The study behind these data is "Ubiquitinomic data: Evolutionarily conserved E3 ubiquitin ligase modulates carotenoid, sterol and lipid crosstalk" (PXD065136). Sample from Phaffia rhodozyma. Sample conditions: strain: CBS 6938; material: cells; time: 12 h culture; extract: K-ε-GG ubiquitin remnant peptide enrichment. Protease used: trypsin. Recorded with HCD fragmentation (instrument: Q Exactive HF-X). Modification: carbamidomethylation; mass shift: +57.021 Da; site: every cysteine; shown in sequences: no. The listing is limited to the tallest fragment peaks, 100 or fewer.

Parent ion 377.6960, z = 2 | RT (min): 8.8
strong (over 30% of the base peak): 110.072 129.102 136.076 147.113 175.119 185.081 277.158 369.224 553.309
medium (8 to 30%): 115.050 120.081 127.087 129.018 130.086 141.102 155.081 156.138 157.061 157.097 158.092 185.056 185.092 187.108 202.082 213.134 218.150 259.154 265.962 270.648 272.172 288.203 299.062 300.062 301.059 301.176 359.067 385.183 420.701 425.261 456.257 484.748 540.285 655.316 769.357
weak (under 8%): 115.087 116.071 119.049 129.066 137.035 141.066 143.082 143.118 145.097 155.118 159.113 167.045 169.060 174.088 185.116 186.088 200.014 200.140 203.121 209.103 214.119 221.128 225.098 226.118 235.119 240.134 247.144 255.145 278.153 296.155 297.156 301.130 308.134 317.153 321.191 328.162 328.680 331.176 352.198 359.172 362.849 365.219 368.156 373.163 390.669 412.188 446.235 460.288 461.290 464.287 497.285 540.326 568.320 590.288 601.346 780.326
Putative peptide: SNPSPPR
Confidence in the match: 0.98
Modifications: none
Theoretical neutral mass: 753.3770 Da
Matched intensity: 21%
Protein: Serine/threonine-protein phosphatase (A0A0F7SLN0)
Location: 313-319
Observed mass: 753.377 Da
Residues the ladder does not order: S1-N2
Fragment ions: [(553.31, "y5"), (175.12, "y1"), (277.16, "y5^2"), (369.22, "y3"), (202.08, "b2"), (456.26, "y4"), (185.06, "b2-NH3"), (272.17, "y2"), (158.09, "y1-NH3"), (368.16, "b4-H2O"), (352.20, "y3-NH3"), (174.09, "a2"), (255.15, "y2-NH3")]
Likely interfering peptide: YKANDDHIR [z=3] - y2 288.20, y3 425.26, y4 540.29, y5 655.32, y6 769.36